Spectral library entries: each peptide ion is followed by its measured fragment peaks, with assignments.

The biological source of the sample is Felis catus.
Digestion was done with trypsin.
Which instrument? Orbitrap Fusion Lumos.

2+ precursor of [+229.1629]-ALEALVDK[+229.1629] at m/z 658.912
110.071	4	?
120.080	6	?
136.075	12	?
159.132	2	?
173.149	5	?
175.118	5	?
188.159	6	?
230.169	77	cleaved tag
253.068	2	?
273.212	17	a1
288.203	2	?
290.816	2	?
301.207	49	b1
314.170	4	int. LEA
315.259	4	?
330.270	3	?
343.253	6	?
376.275	100	y1
386.295	8	a2
405.422	2	?
414.291	29	b2
473.291	3	y2-H2O
489.360	3	?
491.301	33	y2
502.548	2	?
515.338	8	a3
523.341	5	?
542.348	4	?
543.332	52	b3
543.381	3	?
562.340	3	?
586.337	7	?
590.369	26	y3
608.335	4	?
608.835	5	?
611.185	4	?
614.369	50	b4
649.905	10	prec-H2O++
699.461	4	a5
703.453	19	y4
727.452	50	b5
731.484	6	?
744.407	14	?
774.489	33	y5
826.520	30	b6
828.461	4	?
859.461	3	?
885.521	5	y6-H2O
903.530	19	y6
907.469	7	?
941.546	60	b7
956.512	14	?
958.571	3	?
959.555	9	?
974.566	5	?
1016.614	26	y7
1040.925	3	?
1087.650	19	?
1141.679	4	?
1142.659	5	?
1144.682	5	?
1158.687	34	?
1159.688	58	?
1161.696	50	?
Match confidence: 99%

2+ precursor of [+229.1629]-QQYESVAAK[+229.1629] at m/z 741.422
173.149	12	?
175.155	4	?
176.159	5	?
178.239	3	?
186.152	6	?
188.159	7	?
230.169	100	cleaved tag
247.196	6	?
266.332	3	?
330.233	27	a1
358.228	68	b1
375.254	3	?
376.275	55	y1
421.169	4	int. QYE
447.312	43	y2
447.343	4	?
458.291	9	a2
473.166	3	?
486.286	56	b2
518.348	57	y3
617.416	21	y4
621.354	20	a3
649.349	29	b3
686.438	4	y5-H2O
704.448	51	y5
718.418	4	?
719.355	5	?
726.419	3	?
732.414	25	prec-H2O++
732.907	49	prec-NH3++
735.695	3	?
747.214	3	?
750.396	14	a4
761.366	4	b4-NH3
763.433	4	?
778.391	49	b4
815.482	7	y6-H2O
833.491	41	y6
837.429	7	a5
847.414	11	b5-H2O
848.402	3	b5-NH3
865.423	51	b5
892.472	3	?
918.490	4	?
936.495	14	a6
946.482	10	b6-H2O
947.473	5	b6-NH3
964.490	45	b6
996.553	47	y7
1018.495	3	b7-NH3
1035.527	51	b7
1078.574	4	a8
1084.012	3	?
1106.568	34	b8
1108.570	3	?
1124.605	44	y8
1235.645	6	?
1252.665	21	?
1306.687	8	?
1308.696	6	?
1309.692	16	?
1323.701	43	?
1324.705	64	?
1326.715	84	?
Match confidence: 99%